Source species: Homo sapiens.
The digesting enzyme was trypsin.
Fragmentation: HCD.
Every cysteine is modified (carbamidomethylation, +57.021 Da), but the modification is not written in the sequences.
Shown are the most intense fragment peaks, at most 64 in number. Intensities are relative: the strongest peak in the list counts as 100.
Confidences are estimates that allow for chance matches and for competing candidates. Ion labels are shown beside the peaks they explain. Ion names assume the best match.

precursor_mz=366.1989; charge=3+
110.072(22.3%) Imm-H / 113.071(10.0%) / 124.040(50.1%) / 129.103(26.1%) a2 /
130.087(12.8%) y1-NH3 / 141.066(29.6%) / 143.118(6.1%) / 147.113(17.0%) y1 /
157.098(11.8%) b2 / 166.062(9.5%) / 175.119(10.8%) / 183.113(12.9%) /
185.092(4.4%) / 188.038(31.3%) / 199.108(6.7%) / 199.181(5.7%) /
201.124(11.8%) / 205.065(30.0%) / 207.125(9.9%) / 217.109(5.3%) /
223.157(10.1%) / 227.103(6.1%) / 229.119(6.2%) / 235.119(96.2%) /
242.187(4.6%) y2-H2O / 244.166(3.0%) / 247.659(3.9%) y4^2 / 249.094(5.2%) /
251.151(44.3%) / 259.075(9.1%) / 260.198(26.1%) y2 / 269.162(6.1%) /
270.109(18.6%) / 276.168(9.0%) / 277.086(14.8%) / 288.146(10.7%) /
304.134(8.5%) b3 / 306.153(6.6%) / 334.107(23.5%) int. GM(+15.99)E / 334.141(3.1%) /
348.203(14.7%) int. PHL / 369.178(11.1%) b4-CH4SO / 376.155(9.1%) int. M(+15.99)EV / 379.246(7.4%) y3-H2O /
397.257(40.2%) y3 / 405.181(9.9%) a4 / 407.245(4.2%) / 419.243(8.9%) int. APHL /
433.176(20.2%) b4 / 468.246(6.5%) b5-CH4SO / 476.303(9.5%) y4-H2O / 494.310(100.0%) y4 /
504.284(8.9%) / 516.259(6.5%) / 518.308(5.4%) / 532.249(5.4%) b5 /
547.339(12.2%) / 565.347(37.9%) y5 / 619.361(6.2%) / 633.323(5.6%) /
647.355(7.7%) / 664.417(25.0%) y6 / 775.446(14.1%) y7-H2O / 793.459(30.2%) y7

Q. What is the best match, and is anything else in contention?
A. VGM(+15.99)EVAPHLK - 99%